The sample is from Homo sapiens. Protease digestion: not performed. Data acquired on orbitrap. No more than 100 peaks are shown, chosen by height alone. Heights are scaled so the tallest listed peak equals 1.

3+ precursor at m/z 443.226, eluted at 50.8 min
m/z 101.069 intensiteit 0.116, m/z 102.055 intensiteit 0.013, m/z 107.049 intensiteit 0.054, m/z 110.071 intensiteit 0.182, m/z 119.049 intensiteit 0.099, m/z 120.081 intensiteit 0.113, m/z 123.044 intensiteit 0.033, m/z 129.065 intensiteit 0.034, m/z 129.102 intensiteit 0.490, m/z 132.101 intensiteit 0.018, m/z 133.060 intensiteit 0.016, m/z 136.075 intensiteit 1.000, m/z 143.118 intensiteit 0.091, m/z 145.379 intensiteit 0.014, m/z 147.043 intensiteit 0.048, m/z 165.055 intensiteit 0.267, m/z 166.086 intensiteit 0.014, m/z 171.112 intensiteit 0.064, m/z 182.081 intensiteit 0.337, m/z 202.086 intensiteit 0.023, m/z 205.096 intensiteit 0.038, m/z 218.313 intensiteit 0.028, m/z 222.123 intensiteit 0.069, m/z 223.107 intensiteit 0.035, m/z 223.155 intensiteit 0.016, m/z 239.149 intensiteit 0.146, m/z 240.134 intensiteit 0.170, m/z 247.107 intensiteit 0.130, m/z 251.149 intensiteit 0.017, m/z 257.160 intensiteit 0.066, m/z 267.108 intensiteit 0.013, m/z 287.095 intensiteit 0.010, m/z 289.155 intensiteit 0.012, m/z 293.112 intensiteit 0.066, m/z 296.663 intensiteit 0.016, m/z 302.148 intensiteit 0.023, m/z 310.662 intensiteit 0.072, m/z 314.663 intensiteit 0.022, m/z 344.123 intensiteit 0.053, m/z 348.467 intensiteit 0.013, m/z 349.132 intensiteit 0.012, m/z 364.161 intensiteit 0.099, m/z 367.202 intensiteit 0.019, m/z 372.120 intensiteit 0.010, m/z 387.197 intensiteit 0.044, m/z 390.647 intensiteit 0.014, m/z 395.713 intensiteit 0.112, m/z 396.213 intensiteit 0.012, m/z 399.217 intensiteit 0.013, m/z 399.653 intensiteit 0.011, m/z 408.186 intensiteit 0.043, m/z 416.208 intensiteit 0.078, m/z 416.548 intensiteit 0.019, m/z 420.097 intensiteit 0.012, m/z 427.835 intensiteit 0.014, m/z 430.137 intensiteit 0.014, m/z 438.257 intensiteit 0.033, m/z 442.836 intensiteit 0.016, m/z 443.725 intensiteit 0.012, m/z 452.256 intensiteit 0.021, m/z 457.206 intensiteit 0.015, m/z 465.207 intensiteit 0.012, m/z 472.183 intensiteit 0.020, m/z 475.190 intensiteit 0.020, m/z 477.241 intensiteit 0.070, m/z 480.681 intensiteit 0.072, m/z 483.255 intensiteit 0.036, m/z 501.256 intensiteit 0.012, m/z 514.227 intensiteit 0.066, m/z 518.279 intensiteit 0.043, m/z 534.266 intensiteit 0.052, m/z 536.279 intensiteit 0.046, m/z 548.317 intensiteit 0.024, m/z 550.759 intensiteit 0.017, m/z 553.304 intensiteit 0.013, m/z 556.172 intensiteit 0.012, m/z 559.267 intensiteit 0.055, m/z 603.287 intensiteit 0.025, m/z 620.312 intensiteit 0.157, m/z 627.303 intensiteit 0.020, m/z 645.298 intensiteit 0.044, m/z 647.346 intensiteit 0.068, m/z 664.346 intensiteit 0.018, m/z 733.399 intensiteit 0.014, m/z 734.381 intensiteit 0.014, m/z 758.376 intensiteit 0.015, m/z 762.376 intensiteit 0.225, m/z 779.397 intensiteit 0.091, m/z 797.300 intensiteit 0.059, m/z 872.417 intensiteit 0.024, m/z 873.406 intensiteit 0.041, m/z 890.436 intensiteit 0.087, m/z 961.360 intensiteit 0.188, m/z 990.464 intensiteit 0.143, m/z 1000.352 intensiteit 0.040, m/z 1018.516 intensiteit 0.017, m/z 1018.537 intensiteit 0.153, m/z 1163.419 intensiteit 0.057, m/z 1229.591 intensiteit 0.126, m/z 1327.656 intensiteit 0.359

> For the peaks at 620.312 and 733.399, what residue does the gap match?
Gap: 113.087 | Match: leucine or isoleucine (L/I) | Residue mass: 113.084

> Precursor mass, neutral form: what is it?
1326.656 Da, obtained as 3 × (m/z − 1.00728).

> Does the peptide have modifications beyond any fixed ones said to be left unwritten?
None.

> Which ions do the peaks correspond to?
immonium E 102.06 | immonium H 110.07 | b2-H2O++ 120.08 | immonium Y 136.08 | y1 182.08 | b2-H2O 239.15 | b2-NH3 240.13 | b2 257.16 | y2-NH3 293.11 | b5-NH3++ 302.15 | b5++ 310.66 | internal-PEH 364.16 | b6++ 367.20 | b7-NH3++ 387.20 | b7++ 395.71 | b7++ iso1 396.21 | b8++ 452.26 | internal-PEHL 477.24 | b4 483.26 | b9-NH3++ 501.26 | internal-PEHLG 534.27 | b5-NH3 603.29 | b5 620.31 | internal-PEHLGL 647.35 | b6 733.40 | b9 1018.54 | p 1327.66

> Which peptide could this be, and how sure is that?
KQPEHLGLDQY (0.99)